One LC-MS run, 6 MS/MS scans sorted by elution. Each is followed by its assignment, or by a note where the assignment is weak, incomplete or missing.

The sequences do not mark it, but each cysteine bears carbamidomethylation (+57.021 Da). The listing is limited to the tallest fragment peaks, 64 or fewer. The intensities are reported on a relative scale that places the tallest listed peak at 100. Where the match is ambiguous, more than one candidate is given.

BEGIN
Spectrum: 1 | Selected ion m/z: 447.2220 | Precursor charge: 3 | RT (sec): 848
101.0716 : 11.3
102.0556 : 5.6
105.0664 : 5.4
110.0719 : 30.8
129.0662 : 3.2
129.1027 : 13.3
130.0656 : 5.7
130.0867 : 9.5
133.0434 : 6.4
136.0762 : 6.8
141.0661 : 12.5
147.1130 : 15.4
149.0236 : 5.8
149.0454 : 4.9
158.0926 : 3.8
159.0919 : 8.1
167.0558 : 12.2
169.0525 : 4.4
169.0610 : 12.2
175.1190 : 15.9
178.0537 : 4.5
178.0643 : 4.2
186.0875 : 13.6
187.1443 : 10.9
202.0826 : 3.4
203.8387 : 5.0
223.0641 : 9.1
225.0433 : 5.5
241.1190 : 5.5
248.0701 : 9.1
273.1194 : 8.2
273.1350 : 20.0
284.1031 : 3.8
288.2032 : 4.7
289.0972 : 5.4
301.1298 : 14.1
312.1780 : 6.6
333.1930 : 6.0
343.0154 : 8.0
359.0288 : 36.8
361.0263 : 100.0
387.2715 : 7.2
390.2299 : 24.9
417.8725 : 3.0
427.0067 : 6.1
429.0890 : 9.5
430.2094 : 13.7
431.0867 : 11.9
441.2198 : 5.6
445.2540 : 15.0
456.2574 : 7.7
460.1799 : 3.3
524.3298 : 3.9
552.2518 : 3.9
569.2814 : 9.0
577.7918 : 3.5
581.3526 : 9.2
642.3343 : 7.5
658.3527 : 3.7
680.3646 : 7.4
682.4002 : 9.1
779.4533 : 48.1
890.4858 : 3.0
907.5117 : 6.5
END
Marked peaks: imm Q 101.0716 | imm E 102.0556 | imm H 110.0719 | y1-NH3 158.0926 | imm W 159.0919 | y1 175.1190 | y2 312.1780 | y3 441.2198 | b4 456.2574 | y4-NH3 552.2518 | y4 569.2814 | b5 642.3343
Sequences that fit:
- VRAEWEQEHR, 90%
Modified residues: none
Share of listed intensity explained: 17%
Bonds covered: 6 of 9
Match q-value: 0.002
Residues whose order the peaks leave open: V1-E4

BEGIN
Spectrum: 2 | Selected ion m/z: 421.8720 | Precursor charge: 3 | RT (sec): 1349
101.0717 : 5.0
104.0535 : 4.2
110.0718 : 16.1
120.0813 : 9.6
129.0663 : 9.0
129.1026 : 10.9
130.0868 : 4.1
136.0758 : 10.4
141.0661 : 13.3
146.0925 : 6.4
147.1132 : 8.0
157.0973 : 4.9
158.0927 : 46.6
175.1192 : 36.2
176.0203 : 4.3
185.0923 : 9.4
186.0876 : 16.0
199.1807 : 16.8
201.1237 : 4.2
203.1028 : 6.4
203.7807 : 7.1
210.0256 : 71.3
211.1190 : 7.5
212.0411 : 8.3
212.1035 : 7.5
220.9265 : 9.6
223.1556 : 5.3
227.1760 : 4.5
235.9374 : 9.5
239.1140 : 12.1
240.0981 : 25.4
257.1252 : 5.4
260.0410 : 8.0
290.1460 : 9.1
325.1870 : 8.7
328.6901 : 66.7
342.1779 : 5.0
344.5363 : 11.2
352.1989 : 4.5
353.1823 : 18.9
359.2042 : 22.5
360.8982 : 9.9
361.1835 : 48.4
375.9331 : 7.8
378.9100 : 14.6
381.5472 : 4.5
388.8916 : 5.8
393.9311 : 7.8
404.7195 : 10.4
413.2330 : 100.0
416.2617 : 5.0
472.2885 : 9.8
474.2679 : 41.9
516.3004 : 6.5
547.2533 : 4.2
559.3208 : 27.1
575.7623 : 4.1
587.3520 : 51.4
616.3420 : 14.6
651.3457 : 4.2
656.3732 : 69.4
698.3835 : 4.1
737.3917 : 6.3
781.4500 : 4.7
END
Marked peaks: imm M 104.0535 | y1-H2O 129.1026 | y1-NH3 130.0868 | y1 147.1132 | b4 325.1870 | y11^2 547.2533 | y12^2 575.7623
Sequences that fit:
- LGPGCGMMAGGKK, 90%
Modified residues: only the fixed ones
Share of listed intensity explained: 4%
Bonds covered: 4 of 12
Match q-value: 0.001
Residues whose order the peaks leave open: P3-G4, C5-K12

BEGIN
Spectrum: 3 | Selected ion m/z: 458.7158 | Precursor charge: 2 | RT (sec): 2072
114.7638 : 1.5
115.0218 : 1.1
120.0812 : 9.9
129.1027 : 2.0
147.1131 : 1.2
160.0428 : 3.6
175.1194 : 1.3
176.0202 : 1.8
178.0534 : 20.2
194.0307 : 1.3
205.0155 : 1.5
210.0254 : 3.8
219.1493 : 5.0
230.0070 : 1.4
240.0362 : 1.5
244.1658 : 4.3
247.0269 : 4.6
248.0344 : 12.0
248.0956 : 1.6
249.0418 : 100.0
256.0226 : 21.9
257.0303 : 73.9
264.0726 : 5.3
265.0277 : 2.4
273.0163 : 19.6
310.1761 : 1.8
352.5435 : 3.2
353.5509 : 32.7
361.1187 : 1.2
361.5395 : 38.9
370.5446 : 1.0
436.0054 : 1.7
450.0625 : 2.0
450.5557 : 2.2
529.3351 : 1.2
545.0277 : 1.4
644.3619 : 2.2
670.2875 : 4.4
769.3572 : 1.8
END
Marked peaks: imm F 120.0812 | y1-H2O 129.1027 | y1 147.1131 | a2 219.1493 | y2 310.1761 | y5 670.2875 | y6 769.3572
Sequences that fit:
- FVDNMYK, 90%
Modified residues: none
Share of listed intensity explained: 7%
Bonds covered: 4 of 6
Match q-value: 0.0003
Residues whose order the peaks leave open: D3-M5

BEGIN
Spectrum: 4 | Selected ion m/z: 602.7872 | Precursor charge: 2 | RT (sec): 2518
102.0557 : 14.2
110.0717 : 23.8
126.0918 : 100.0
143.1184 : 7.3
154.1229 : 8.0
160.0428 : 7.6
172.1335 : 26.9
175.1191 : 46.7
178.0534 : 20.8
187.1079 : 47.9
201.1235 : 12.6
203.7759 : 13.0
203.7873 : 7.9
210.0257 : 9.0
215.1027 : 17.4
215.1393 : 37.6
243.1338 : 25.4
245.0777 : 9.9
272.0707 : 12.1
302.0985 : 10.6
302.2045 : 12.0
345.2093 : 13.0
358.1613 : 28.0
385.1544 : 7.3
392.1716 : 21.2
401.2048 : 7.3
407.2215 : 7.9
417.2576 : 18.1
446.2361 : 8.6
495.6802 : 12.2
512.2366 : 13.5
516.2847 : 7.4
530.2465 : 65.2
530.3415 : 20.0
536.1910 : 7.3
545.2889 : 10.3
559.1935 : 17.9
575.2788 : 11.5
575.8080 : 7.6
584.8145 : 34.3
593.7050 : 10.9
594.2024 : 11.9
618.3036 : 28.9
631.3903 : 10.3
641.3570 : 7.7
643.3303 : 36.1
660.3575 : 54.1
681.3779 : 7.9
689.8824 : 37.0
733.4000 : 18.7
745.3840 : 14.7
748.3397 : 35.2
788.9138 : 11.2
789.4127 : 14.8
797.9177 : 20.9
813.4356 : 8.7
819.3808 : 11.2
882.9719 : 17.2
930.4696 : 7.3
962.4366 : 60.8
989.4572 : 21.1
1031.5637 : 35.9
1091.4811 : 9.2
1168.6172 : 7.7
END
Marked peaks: imm E 102.0557 | y1 175.1191 | a2 215.1393 | b2 243.1338 | b3 358.1613 | y3 392.1716 | y6 748.3397 | y8 962.4366 | y9 1091.4811
Sequences that fit:
- LEDVENLGCR, 99%
Modified residues: only the fixed ones
Share of listed intensity explained: 22%
Bonds covered: 6 of 9
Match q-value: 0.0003
Residues whose order the peaks leave open: E5-L7, G8-C9

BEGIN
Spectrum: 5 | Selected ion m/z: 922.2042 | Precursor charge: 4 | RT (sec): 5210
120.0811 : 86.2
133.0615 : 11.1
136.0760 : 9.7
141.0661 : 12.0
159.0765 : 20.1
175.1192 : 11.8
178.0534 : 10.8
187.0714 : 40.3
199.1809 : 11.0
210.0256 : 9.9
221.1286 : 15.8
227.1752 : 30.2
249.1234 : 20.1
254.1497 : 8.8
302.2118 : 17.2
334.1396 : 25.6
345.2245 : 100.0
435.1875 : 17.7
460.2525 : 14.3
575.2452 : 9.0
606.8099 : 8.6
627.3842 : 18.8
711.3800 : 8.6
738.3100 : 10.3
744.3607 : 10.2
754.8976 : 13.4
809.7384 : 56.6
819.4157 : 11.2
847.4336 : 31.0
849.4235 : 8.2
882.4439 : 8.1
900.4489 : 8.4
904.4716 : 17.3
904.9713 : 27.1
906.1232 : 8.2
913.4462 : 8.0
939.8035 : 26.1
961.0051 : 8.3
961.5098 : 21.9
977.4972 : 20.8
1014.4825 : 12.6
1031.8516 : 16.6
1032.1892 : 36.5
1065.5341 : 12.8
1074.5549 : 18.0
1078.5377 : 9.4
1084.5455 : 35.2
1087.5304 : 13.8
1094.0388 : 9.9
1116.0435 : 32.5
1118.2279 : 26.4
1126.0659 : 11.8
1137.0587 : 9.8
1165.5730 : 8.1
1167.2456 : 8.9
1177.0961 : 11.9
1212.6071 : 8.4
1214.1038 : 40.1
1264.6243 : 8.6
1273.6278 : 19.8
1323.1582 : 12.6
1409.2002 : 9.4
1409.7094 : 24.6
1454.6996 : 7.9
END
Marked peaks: none
Sequences that fit: no confident match

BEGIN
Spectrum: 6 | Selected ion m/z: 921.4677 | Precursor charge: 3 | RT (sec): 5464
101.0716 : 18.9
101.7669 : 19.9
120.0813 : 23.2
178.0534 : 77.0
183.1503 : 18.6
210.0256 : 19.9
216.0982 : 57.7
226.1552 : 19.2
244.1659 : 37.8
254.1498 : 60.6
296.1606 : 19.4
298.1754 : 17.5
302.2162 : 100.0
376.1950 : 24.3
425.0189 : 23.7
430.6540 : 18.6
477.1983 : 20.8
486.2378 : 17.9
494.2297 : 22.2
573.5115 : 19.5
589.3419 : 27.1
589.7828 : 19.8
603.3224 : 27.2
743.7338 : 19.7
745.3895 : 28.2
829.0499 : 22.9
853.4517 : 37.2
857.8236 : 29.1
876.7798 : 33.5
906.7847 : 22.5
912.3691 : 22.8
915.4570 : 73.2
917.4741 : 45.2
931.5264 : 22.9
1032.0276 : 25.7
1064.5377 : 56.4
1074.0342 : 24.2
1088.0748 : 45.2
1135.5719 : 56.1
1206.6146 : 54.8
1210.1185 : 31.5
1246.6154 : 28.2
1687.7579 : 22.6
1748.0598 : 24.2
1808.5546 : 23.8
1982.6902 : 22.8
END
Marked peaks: none
Sequences that fit: unknown

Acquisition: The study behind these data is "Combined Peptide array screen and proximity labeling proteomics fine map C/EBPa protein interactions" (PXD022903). Origin (species): Homo sapiens. The protease here was trypsin. Fragmentation mode: HCD.